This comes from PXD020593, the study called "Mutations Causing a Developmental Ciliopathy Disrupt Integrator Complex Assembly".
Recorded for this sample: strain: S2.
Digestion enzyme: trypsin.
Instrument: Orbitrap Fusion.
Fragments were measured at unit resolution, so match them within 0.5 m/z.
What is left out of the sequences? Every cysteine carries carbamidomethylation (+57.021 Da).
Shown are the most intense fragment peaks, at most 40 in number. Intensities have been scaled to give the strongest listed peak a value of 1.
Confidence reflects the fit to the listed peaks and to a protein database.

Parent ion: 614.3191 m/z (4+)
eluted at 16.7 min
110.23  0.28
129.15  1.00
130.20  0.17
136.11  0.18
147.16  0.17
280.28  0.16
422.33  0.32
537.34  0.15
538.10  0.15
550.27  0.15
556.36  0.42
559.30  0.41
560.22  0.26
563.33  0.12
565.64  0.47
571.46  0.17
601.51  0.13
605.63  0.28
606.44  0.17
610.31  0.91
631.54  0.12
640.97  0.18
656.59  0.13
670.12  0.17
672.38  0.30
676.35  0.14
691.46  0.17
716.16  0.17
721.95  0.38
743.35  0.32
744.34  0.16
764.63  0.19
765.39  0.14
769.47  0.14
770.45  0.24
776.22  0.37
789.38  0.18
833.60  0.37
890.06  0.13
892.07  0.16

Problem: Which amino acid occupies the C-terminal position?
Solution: K (lysine).

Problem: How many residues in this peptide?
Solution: Peptide length = 22 residues.

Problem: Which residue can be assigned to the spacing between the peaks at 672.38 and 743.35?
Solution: Here the gap is 70.97, a match for alanine (A) with its residue mass of 71.04.

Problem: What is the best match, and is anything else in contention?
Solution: KYGVDLIHFTHANNTAIHSSTK, 99%

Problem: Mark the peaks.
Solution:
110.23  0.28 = Imm-H
129.15  1.00 = y1-18
130.20  0.17 = unknown
136.11  0.18 = Imm-Y
147.16  0.17 = y1
280.28  0.16 = y5(2+)
422.33  0.32 = y4
537.34  0.15 = unknown
538.10  0.15 = unknown
550.27  0.15 = unknown
556.36  0.42 = y15(3+)
559.30  0.41 = y5
560.22  0.26 = unknown
563.33  0.12 = b5
565.64  0.47 = unknown
571.46  0.17 = b15(3+)
601.51  0.13 = unknown
605.63  0.28 = unknown
606.44  0.17 = unknown
610.31  0.91 = unknown
631.54  0.12 = y17(3+)
640.97  0.18 = y12(2+)
656.59  0.13 = b11(2+)
670.12  0.17 = unknown
672.38  0.30 = y6
676.35  0.14 = b6
691.46  0.17 = y13(2+)
716.16  0.17 = unknown
721.95  0.38 = y20(3+)
743.35  0.32 = y7
744.34  0.16 = y7 M+1
764.63  0.19 = unknown
765.39  0.14 = unknown
769.47  0.14 = unknown
770.45  0.24 = unknown
776.22  0.37 = y21(3+)
789.38  0.18 = b7
833.60  0.37 = y15(2+)
890.06  0.13 = y16(2+)
892.07  0.16 = b16(2+)

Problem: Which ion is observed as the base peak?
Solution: You are looking at y1-18 at m/z 129.15, which corresponds to the last residue (K), charge 1+ after loss of water.

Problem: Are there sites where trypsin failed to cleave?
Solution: Uncut after K1; total 1.

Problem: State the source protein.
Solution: WD repeat-containing protein 82 (Wdr82, Q9VLN1, Drosophila melanogaster), residues 65 to 86.